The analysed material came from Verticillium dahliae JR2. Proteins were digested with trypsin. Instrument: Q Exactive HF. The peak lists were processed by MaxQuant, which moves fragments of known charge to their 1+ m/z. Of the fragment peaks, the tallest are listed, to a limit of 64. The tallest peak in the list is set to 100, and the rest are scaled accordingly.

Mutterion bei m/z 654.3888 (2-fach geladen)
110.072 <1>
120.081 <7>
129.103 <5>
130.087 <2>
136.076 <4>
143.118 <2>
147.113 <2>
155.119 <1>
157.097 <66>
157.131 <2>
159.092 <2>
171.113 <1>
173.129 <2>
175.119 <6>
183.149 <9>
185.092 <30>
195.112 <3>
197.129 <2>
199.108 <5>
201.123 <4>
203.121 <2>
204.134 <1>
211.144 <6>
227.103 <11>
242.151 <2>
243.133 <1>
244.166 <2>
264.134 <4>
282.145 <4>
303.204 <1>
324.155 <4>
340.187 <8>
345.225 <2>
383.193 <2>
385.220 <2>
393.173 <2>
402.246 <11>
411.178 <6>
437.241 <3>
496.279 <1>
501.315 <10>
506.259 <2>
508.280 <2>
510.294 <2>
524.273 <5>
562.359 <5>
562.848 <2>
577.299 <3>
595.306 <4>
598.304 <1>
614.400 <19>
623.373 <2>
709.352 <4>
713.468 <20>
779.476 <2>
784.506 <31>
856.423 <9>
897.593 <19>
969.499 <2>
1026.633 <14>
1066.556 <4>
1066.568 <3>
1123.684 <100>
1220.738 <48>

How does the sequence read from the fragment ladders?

The precursor sits at m/z 654.3888 with charge 2+, so the neutral mass is 1306.763 Da.

Starting from water plus a proton (19.018), the y series reads from the C-terminus:
y1 175.119: +156.101 = R
y3 345.225: +170.106 = a gap that fits A + V, or G + L/I (order open)
y4 402.246: +57.021 = G
y5 501.315: +99.069 = V
y6 614.400: +113.085 = L/I
y7 713.468: +99.068 = V
y8 784.506: +71.038 = A
y9 897.593: +113.087 = L/I
y10 1026.633: +129.040 = E
y11 1123.684: +97.051 = P
y12 1220.738: +97.054 = P
Delta mass, final y ion to intact peptide (MH+): 87.03 = S

b series read N-terminus first; origin at a proton (1.007):
b2 185.092: +184.085 = a gap that fits P + S (order open)
b3 282.145: +97.053 = P
b5 524.273: +242.128 = a gap that fits E + L/I, or K + N (order open)
b6 595.306: +71.033 = A

These steps get as far as SPPELAVLVG[170.106 Da]R, leaving the gaps open. L is written for L/I.

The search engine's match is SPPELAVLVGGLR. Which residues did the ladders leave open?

- GL: calculated 170.106, observed 170.106
Calculated mass 1306.761 Da; observed 1306.763 Da.

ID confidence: high, 99%
Peak labels: y11 1123.684, a2 157.097, y12 1220.738, y8 784.506, b2 185.092, y7 713.468, y9 897.593, y6 614.400, y10 1026.633, internal-PE 227.103, y4 402.246, y5 501.315, internal-PEL 340.187, y1 175.119, b5 524.273, internal-PE-CO 199.108, internal-PPE 324.155, b3-H2O 264.134, b6 595.306, b3 282.145, b6-H2O 577.299, internal-PPEL 437.241, internal-PP 195.112, internal-PPELA 508.280, internal-PELAV 510.294, y3 345.225, b4-H2O 393.173, b5-H2O 506.259, internal-AV-CO 143.118, internal-PELAVL 623.373, y4-NH3 385.220, internal-EL 243.133, a5 496.279, internal-AV 171.113